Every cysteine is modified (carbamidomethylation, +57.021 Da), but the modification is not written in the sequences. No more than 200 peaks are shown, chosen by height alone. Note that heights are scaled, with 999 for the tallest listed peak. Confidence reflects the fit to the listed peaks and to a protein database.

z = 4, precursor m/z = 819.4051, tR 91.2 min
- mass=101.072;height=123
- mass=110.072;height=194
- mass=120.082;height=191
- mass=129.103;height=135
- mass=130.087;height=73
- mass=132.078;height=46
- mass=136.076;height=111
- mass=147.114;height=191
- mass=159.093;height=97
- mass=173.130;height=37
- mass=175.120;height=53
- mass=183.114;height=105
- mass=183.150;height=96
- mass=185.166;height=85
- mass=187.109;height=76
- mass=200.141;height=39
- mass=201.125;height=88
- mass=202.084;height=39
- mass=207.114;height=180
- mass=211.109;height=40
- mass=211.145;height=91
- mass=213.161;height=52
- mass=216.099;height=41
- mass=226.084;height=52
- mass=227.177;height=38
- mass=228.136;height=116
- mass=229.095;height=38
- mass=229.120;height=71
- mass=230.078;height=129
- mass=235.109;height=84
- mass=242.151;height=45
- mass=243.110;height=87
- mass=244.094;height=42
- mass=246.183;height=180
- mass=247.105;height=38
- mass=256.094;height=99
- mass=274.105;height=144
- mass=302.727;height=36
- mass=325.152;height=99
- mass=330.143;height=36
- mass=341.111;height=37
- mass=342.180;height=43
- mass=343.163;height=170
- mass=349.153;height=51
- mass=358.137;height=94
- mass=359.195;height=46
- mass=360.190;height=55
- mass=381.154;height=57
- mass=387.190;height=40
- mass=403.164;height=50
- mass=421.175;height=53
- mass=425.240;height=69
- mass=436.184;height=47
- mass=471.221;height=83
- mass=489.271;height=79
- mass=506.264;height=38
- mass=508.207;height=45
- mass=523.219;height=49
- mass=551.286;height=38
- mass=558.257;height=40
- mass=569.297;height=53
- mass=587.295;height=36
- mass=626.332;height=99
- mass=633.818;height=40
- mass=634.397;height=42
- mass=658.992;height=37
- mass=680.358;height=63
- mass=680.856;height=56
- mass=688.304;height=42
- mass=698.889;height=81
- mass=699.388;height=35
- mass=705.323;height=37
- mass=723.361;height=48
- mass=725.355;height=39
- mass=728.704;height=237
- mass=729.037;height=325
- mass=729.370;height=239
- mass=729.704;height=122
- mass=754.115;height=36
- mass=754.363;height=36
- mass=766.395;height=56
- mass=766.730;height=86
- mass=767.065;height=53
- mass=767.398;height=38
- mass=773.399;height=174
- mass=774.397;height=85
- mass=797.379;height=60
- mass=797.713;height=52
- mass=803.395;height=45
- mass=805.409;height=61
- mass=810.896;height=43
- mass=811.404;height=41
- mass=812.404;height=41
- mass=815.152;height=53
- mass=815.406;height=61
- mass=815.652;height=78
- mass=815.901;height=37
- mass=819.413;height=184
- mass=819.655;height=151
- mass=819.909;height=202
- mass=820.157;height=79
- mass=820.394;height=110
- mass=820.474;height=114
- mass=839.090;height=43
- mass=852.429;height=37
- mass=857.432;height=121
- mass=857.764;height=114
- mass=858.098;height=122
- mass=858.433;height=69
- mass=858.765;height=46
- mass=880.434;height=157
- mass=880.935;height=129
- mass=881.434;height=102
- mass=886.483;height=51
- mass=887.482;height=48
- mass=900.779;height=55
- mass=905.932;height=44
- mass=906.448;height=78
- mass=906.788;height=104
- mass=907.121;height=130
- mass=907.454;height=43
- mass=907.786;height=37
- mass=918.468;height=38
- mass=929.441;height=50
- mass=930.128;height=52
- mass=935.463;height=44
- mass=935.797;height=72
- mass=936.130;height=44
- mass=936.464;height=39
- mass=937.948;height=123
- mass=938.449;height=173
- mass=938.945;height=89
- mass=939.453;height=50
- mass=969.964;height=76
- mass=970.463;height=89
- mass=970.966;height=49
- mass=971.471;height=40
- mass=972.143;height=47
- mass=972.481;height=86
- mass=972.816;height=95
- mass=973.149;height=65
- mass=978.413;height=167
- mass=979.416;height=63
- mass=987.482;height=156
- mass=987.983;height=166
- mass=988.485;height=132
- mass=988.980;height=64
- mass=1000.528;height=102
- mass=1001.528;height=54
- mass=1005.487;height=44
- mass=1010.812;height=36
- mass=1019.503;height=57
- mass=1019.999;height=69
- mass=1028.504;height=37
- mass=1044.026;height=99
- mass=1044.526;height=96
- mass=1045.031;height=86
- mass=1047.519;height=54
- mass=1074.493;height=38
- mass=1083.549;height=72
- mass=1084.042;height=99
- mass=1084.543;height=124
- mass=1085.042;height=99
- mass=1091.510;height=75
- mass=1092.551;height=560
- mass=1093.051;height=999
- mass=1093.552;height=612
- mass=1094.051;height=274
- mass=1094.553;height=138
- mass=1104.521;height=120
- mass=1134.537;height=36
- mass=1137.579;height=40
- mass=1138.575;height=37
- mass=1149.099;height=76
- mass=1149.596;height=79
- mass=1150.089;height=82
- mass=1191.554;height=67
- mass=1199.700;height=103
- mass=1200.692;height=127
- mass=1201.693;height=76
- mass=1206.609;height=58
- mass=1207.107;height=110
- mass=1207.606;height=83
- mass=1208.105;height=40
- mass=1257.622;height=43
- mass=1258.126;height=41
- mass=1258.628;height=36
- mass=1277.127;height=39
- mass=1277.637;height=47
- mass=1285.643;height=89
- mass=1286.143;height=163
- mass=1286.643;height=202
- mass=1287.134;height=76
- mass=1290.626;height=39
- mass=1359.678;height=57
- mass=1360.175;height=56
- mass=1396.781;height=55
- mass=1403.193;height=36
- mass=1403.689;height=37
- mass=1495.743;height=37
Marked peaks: [(147.11, "y1+ +K"), (246.18, "y2+ +V"), (489.27, "y4+ +NE"), (626.33, "y5+ +H"), (773.40, "y6+ +F"), (886.48, "y7+ +I"), (1000.53, "y8+ +N"), (1137.58, "y9+ +H"), (569.30, "y9++"), (633.82, "y10++ +E"), (880.43, "y14++"), (587.30, "y14+++"), (937.95, "y15++ +D"), (987.48, "y16++ +V"), (1044.03, "y17++ +L"), (1092.55, "y18++ +P"), (728.70, "y18+++"), (1149.10, "y19++ +L"), (766.40, "y19+++"), (1206.61, "y20++ +D"), (1285.64, "y22++ +GT"), (857.43, "y22+++"), (906.45, "y23+++ +F"), (935.46, "y24+++ +S"), (229.12, "b2+ +LN[Deamidated]"), (343.16, "b3+ +N"), (471.22, "b4+ +Q"), (558.26, "b5+ +S"), (705.32, "b6+ +F"), (978.41, "b9+ +GTD"), (1091.51, "b10+ +L"), (929.44, "b24+++"), (129.10, "y1-H2O+"), (130.09, "y1-NH3+"), (803.40, "y13-NH3++"), (1083.55, "y18-H2O++"), (1277.13, "y22-NH3++"), (211.11, "b2-H2O+"), (325.15, "b3-H2O+"), (688.30, "b6-NH3+"), (201.13, "a2+"), (815.15, "p-NH3++++"), (183.15, "int. LP-CO"), (185.17, "int. LV-CO"), (200.14, "int. QV-CO"), (202.08, "int. N[Deamidated]N-CO"), (207.11, "int. SF-CO"), (211.15, "int. LP"), (213.16, "int. LV"), (216.10, "int. QS"), (226.08, "int. NE-H2O"), (228.14, "int. QV"), (230.08, "int. N[Deamidated]N"), (235.11, "int. SF"), (243.11, "int. NQ"), (244.09, "int. NE"), (256.09, "int. GTD-H2O"), (274.11, "int. GTD"), (330.14, "int. NQS"), (358.14, "int. N[Deamidated]NQ"), (381.15, "int. DHQ"), (387.19, "int. GTDL"), (421.18, "int. FGTD"), (425.24, "int. PLVD"), (101.07, "immonium Q"), (110.07, "immonium H"), (120.08, "immonium F"), (729.04, "y18+++ 13C"), (729.37, "y18+++ 13C2"), (729.70, "y18+++ 13C3"), (766.73, "y19+++ 13C"), (767.07, "y19+++ 13C2"), (767.40, "y19+++ 13C3"), (774.40, "y6+ 13C"), (815.41, "p-NH3++++ 13C"), (815.65, "p-NH3++++ 13C2"), (815.90, "p-NH3++++ 13C3"), (857.76, "y22+++ 13C"), (858.10, "y22+++ 13C2"), (858.43, "y22+++ 13C3"), (880.94, "y14++ 13C"), (881.43, "y14++ 13C2"), (887.48, "y7+ 13C"), (906.79, "y23+++ 13C"), (907.12, "y23+++ 13C2"), (907.45, "y23+++ 13C3"), (935.80, "y24+++ 13C"), (936.13, "y24+++ 13C2"), (936.46, "y24+++ 13C3"), (938.45, "y15++ 13C"), (938.95, "y15++ 13C2"), (939.45, "y15++ 13C3"), (979.42, "b9+ 13C"), (987.98, "y16++ 13C"), (988.49, "y16++ 13C2"), (988.98, "y16++ 13C3"), (1001.53, "y8+ 13C"), (1044.53, "y17++ 13C"), (1045.03, "y17++ 13C2"), (1084.04, "y18-H2O++ 13C"), (1084.54, "y18-H2O++ 13C2"), (1085.04, "y18-H2O++ 13C3"), (1093.05, "y18++ 13C"), (1093.55, "y18++ 13C2"), (1094.05, "y18++ 13C3"), (1138.58, "y9+ 13C"), (1149.60, "y19++ 13C"), (1150.09, "y19++ 13C2"), (1207.11, "y20++ 13C"), (1207.61, "y20++ 13C2"), (1208.11, "y20++ 13C3"), (1277.64, "y22-NH3++ 13C"), (1286.14, "y22++ 13C"), (1286.64, "y22++ 13C2"), (1287.13, "y22++ 13C3")]
Putative peptide: LN[Deamidated]NQSFGTDLPLVDHQVEEHNIFHNEVK (prob. 55%); alternatively LNN[Deamidated]QSFGTDLPLVDHQVEEHNIFHNEVK (prob. 35%); alternatively LNNQ[Deamidated]SFGTDLPLVDHQVEEHNIFHNEVK (prob. 10%)
The site of the modification is ambiguous.
Source protein: Periplakin (PPL, O60437)
Protein positions: 149-176

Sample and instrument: The sample was sourced from Homo sapiens. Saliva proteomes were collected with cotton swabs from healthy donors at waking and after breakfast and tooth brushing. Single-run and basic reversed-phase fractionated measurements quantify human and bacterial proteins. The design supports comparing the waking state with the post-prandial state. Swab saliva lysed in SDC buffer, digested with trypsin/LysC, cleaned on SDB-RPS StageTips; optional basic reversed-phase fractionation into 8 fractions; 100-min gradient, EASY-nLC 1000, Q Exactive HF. Recorded for this sample: material: saliva; clinical group: healthy. Enzyme used for proteolysis: trypsin. Peptides were fragmented with HCD.